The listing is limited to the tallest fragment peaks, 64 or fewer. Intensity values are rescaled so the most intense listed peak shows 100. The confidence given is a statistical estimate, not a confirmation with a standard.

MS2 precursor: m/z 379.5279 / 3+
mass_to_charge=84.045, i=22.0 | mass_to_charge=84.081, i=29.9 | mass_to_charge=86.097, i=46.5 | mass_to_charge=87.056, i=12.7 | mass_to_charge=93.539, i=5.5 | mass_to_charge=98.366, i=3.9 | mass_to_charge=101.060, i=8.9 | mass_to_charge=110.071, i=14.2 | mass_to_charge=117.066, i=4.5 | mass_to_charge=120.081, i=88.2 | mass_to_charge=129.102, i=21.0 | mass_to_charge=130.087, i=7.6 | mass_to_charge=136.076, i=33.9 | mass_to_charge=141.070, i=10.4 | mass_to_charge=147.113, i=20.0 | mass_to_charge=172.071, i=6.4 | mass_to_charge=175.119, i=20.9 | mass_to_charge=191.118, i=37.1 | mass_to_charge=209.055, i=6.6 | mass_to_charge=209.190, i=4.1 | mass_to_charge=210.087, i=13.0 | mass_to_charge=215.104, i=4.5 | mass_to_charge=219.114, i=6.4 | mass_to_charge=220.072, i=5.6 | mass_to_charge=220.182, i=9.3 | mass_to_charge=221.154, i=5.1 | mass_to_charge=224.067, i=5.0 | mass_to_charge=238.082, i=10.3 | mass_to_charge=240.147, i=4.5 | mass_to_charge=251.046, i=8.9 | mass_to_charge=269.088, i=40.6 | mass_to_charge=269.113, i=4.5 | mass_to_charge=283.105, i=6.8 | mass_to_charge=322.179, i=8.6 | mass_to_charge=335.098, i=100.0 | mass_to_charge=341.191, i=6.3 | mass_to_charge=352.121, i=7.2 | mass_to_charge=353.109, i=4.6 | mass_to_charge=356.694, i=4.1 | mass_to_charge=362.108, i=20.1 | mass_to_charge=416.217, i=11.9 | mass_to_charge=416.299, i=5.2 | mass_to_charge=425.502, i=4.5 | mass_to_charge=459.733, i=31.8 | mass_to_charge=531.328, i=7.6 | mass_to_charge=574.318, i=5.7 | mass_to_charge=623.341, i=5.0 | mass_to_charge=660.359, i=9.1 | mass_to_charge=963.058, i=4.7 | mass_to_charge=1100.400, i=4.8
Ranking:
  AFSGNEDLKR | 99%
Modified residues: none; Elemental formula: C48H77N15O17; Calculated mass: 1135.5622 Da; Error: -0.3 ppm; Explained intensity: 44%; Species: Flavobacterium johnsoniae; Observed mass: 1135.562 Da; Residues whose order the peaks leave open: A1-F2, G4-N5, L8-K9
Peaks accounted for: 84.045: imm. E-H2O, 84.081: imm. K-NH3, 86.097: imm. L/I, 87.056: imm. N, 120.081: imm. F, 175.119: y1, 191.118: a2, 219.114: b2, 322.179: y5-NH3++, 416.217: y7++, 416.299: y3, 459.733: y8++, 531.328: y4, 660.359: y5

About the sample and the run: The analysed material came from Flavobacterium johnsoniae. The sample: strain: CJ1827 (streptomycin-resistant derivative of ATCC 17061); material: cell lysate; medium: Casitone Yeast Extract (CYE); extract: anti-GFP co-immunoprecipitation after DSSO cross-linking. Protease for the digest: trypsin. Acquired on Q Exactive Plus. Fragment peaks have been charge-reduced to 1+ wherever their charge could be determined.